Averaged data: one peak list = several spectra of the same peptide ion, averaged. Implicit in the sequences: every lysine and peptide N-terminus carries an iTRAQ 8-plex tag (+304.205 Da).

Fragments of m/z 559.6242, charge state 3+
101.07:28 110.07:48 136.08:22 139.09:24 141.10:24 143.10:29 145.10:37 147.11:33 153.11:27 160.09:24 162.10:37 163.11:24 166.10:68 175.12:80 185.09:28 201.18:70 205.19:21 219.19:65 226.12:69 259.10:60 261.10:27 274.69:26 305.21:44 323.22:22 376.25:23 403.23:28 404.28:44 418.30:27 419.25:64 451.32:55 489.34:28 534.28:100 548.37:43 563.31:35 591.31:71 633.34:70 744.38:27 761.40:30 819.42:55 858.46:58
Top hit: NN(+0.98)GIDPQVMVER
How sure: 98%
Runners-up: none in contention
Modified residues: deamidation on N2; Monoisotopic mass: 1675.8506 Da; Order taken from the database: I4-D5, V8-M9, V10-E11
Fragment matches: 175.12: y1 +R, 403.23: y3 +VE, 633.34: y5 +VM, 761.40: y6 +Q, 858.46: y7 +P, 419.25: b1 +N, 534.28: b2 +N(+0.98), 591.31: b3 +G, 819.42: b5 +ID, 744.38: y6-NH3, 563.31: a3, 101.07: imm(Q), 305.21: intact tag

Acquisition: Sample species: Escherichia coli. Dissociation method: HCD.